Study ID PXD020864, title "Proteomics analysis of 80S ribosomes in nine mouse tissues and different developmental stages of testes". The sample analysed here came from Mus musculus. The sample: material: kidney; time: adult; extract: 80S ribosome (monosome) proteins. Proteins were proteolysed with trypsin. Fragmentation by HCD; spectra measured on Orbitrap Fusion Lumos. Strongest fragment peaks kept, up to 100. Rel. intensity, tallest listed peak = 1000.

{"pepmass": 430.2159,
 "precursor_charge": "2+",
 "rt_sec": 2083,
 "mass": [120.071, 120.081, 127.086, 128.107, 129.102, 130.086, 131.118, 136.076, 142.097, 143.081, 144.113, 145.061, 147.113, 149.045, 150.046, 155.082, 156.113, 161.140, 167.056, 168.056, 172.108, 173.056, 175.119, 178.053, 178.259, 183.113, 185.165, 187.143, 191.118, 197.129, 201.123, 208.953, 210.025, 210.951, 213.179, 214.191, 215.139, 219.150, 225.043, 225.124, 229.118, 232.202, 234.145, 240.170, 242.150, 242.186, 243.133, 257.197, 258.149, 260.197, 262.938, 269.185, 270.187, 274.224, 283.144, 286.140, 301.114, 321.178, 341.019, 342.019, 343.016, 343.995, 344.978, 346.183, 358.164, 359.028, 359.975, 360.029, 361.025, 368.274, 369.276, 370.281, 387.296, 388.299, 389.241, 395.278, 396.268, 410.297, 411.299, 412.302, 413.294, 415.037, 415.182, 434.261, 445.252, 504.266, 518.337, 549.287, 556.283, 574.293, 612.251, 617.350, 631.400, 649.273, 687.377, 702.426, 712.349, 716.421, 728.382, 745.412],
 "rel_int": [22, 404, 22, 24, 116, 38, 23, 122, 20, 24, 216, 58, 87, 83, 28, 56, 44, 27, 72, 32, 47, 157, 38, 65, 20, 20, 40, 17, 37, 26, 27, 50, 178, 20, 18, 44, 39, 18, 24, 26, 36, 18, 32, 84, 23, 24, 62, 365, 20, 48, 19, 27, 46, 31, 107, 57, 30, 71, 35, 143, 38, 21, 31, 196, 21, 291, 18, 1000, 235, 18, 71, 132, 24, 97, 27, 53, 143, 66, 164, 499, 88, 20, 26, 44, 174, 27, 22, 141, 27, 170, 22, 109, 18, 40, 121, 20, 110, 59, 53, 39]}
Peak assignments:
145.061 a1
173.056 b1
175.119 y1
286.140 b2
346.183 y4
415.182 b3
445.252 y5
556.283 y6-H2O
574.293 y6
687.377 y7
Rank 1: [Carbamyl]-EIEVGGGR
Match probability: 40%
Not ruled out: none of these (confidence 60%)